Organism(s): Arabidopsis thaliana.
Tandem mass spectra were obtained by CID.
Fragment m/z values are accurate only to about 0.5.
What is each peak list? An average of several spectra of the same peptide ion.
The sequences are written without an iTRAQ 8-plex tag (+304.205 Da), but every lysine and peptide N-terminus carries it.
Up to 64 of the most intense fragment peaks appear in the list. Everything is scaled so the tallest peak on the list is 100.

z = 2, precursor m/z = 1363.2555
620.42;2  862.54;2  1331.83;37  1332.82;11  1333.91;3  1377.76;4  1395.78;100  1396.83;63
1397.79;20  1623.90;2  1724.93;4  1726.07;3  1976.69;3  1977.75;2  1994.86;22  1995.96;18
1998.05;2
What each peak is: 620.42 y6+; 1395.78 y15+; 1623.90 y17+; 1724.93 y18+; 1377.76 y15-H2O+; 1396.83 y15+ isotope; 1726.07 y18+ isotope
Proposed peptide: QVSLPTATLDGPSPPVGALSSALSR
Chance of being right: 0.60
Close rivals: something else, 0.40